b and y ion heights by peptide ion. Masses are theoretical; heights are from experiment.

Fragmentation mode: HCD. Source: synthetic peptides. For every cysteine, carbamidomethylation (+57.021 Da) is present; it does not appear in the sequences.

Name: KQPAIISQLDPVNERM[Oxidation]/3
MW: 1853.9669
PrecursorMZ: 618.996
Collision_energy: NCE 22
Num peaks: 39
166.053 4 y1
257.161 6 b2
283.124 1 y4++
322.154 3 y2
326.213 8 b6++
332.658 1 y5++
354.214 1 b3
369.729 8 b7++
381.184 100 y6++
425.251 12 b4
433.758 15 b8++
438.698 25 y7++
451.197 4 y3
490.300 19 b9++
495.240 7 y8++
538.335 29 b5
547.814 30 b10++
559.269 3 y9++
565.240 18 y4
596.340 4 b11++
602.785 6 y10++
645.874 2 b12++
651.419 27 b6
659.327 4 y11++
664.308 4 y5
702.896 1 b13++
715.869 1 y12++
738.451 6 b7
761.361 80 y6
767.417 1 b14++
799.914 4 y14++
845.468 2 b15++
866.509 24 b8
876.388 38 y7
979.594 7 b9
989.472 10 y8
1094.620 18 b10
1117.531 1 y9
1204.563 1 y10

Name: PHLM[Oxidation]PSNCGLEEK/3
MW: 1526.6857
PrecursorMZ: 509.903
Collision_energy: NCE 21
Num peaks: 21
147.113 14 y1
203.103 4 y3++
235.119 15 b2
248.123 17 b4++
276.155 11 y2
340.165 73 b6++
348.203 7 b3
368.171 14 y6++
397.187 35 b7++
405.198 16 y3
425.192 12 y7++
477.202 32 b8++
495.238 100 b4
517.235 83 y9++
518.282 14 y4
575.304 63 y5
679.323 11 b6
735.334 43 y6
793.366 13 b7
849.377 64 y7
1033.462 7 y9

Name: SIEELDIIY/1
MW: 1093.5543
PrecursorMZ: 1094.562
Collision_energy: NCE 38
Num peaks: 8
182.081 1 y1
201.123 100 b2
295.165 3 y2
330.166 59 b3
459.209 47 b4
572.293 9 b5
687.320 9 b6
800.404 1 b7

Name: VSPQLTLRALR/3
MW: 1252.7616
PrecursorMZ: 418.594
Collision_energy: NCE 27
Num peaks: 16
175.119 2 y1
187.108 9 b2
258.174 1 y4++
288.203 1 y2
314.716 1 y5++
359.240 1 y3
365.240 2 y6++
421.782 11 y7++
485.811 17 y8++
515.341 1 y4
534.338 100 y9++
577.854 24 y10++
628.425 1 y5
729.473 1 y6
842.557 1 y7
895.536 1 b8

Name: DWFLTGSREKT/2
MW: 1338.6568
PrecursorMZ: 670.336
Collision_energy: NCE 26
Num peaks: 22
120.066 2 y1
248.160 6 y2
302.114 100 b2
377.203 1 y3
389.706 3 y7++
446.248 5 y8++
449.182 79 b3
519.783 50 y9++
533.304 3 y4
562.266 17 b4
610.807 9 b10++
612.822 36 y10++
620.336 11 y5
663.314 12 b5
677.358 57 y6
720.335 1 b6
778.405 87 y7
891.489 58 y8
963.468 3 b8
1038.558 35 y9
1092.511 7 b9
1220.606 1 b10

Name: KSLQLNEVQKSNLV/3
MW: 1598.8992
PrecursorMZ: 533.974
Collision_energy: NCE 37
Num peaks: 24
118.086 100 y1
216.134 13 b2
229.142 6 b4++
231.170 17 y2
285.684 2 b5++
329.218 18 b3
342.706 5 b6++
407.227 24 b7++
457.277 50 b4
560.340 30 y5
570.361 48 b5
584.838 2 b10++
628.354 13 b11++
636.351 3 y11++
684.404 27 b6
685.375 38 b12++
688.399 36 y6
741.917 3 b13++
787.467 11 y7
813.446 64 b7
912.515 27 b8
916.510 2 y8
1040.573 26 b9
1168.668 3 b10

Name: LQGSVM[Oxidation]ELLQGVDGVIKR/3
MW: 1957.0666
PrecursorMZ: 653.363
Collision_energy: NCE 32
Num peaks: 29
175.119 33 y1
242.150 65 b2
286.698 20 y5++
299.171 17 b3
303.214 13 y2
344.211 8 y6++
393.745 5 y7++
416.298 22 y3
422.256 12 y8++
486.285 10 y9++
542.827 10 y10++
572.388 62 y5
599.369 7 y11++
632.307 4 b6
663.891 13 y12++
687.415 58 y6
737.408 31 y13++
761.350 29 b7
786.483 14 y7
786.943 5 y14++
830.459 11 y15++
843.505 100 y8
858.969 88 y16++
892.485 13 b17++
922.999 12 y17++
971.563 57 y9
1084.647 41 y10
1197.731 9 y11
1326.774 7 y12

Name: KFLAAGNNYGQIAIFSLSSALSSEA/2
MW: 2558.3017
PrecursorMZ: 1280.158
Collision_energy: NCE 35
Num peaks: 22
219.098 12 y2
276.171 7 b2
306.130 19 y3
389.255 15 b3
393.162 21 y4
460.292 32 b4
506.246 17 y5
531.329 32 b5
588.350 10 b6
639.336 51 b12++
674.854 100 b13++
702.393 13 b7
731.396 37 b14++
804.930 10 b15++
816.436 22 b8
848.446 13 b16++
979.500 25 b9
1036.521 17 b10
1164.580 48 b11
1277.664 30 b12
1348.701 41 b13
1461.785 19 b14

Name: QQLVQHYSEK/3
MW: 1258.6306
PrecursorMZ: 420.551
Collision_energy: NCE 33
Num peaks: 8
147.113 100 y1
276.155 13 y2
363.187 32 y3
445.722 27 y7++
502.264 16 y8++
526.251 33 y4
663.310 24 y5
791.368 17 y6